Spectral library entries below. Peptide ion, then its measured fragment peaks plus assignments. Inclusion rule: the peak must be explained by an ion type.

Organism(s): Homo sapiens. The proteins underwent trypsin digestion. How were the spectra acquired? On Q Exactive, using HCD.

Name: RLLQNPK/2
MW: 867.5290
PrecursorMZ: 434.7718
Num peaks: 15
101.071 5 immonium Q
129.102 32 y1-H2O
130.086 9 y1-NH3
147.113 19 y1
226.155 17 y2-H2O
244.165 57 y2
341.180 5 y3-NH3
358.208 6 y3
383.276 13 b3
426.258 21 parent-NH3 2+
483.340 9 a4
511.334 39 b4
597.381 28 a5
608.350 13 b5-NH3
625.376 100 b5
Certainty: very strong

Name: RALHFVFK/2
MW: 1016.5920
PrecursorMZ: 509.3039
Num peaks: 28
110.071 8 immonium H
120.081 90 immonium F
129.102 61 y1-H2O
130.086 29 y1-NH3
147.113 52 y1
219.149 9 internal FV-CO
239.648 35 b4 2+
247.144 5 internal FV
276.171 15 y2-H2O
294.181 94 y2
313.182 100 b5 2+
341.230 7 b3
362.716 45 b6 2+
393.249 13 y3
436.247 5 b7 2+
450.293 8 a4
461.261 5 b4-NH3
478.288 94 b4
500.791 6 parent-NH3 2+
540.318 7 y4
597.361 27 a5
608.329 7 b5-NH3
625.356 55 b5
696.429 78 a6
707.401 4 b6-NH3
724.424 80 b6
843.497 25 a7
871.492 27 b7
Certainty: very strong

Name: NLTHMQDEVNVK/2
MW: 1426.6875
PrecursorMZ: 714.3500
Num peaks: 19
101.071 39 immonium Q
110.071 70 immonium H
129.102 90 y1-H2O
130.086 30 y1-NH3
147.113 61 y1
200.139 77 a2
228.134 40 b2
246.181 35 y2
343.196 27 y3-NH3
360.223 35 y3
550.262 79 y9 2+
600.786 52 y10 2+
831.418 47 y7
962.458 100 y8
969.406 54 b8
1068.470 43 b9
1099.516 62 y9
1182.519 43 b10
1200.568 50 y10
Certainty: very strong

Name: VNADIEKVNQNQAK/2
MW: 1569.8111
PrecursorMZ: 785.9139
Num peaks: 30
129.102 35 y1-H2O
147.112 25 y1
186.087 20 internal NA
214.119 77 b2
218.150 32 y2
285.156 23 b3
301.114 10 internal NAD
346.209 10 y3
383.155 19 b4-NH3
400.182 64 b4
414.197 19 internal NADI
460.251 22 y4
465.261 9 y8 2+
513.267 11 b5
586.323 8 y10 2+
588.309 8 y5
643.838 28 y11 2+
679.355 53 y12 2+
702.352 64 y6
736.377 52 y13 2+
777.399 39 parent-NH3 2+
801.419 60 y7
869.466 20 b8
929.514 63 y8
1040.546 9 y9-H2O
1058.555 100 y9
1171.642 28 y10
1225.617 9 b11
1286.670 29 y11
1357.705 29 y12
Certainty: very strong

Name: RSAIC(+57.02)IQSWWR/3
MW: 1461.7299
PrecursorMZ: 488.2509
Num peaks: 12
133.043 51 immonium C(cam)
159.092 23 immonium W
175.119 31 y1
315.177 26 b3
400.266 27 a4
428.261 92 b4
547.277 23 y3
560.297 23 a5
588.291 97 b5
634.308 100 y4
745.341 42 y5-NH3
762.367 65 y5
Certainty: very strong

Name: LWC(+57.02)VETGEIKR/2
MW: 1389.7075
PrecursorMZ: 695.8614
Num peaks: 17
112.087 10 immonium R-NH3
133.043 12 immonium C(cam)
159.091 11 immonium W
175.119 12 y1
272.175 36 a2
300.170 33 b2
347.117 6 internal WC(+57.02)
416.297 5 y3
460.201 17 b3
546.279 16 y9 2+
602.363 12 y5
639.320 9 y10 2+
703.408 27 y6
832.450 49 y7
931.518 48 y8
1074.524 7 y9-NH3
1091.548 100 y9
Certainty: very strong